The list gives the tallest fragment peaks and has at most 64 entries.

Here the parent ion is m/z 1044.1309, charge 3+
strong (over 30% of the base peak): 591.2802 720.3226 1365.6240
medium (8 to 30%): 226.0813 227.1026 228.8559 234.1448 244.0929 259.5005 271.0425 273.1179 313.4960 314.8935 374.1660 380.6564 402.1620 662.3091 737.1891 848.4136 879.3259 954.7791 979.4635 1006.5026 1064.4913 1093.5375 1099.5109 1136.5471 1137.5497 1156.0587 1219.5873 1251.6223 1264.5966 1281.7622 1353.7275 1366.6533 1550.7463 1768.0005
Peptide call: TGNESDDTLAMAC(+57.02)LTANC(+57.02)LLMKEPEMSK - highly likely
Formula: C126H212N34O48S5
Theoretical neutral mass: 3129.3797 Da
Precursor mass error: -2.8 ppm
Backbone bonds with an ion: 10 of 27
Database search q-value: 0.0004
Order not fixed by the main ion series: T1-N3, S5-T8, A10-T15, A16-L20, P24-M26, S27-K28
Annotation: 234.1448 y2, 273.1179 b3, 374.1660 a4, 402.1620 b4, 591.2802 y5, 720.3226 y6, 848.4136 y7, 979.4635 y8, 1099.5109 y19++, 1156.0587 y20++, 1550.7463 y13

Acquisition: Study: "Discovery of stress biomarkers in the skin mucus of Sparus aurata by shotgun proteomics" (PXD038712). The sample was sourced from Sparus aurata. The sample: material: skin mucus; treatment: hypoxia. Digest: trypsin. Acquisition instrument: Q Exactive.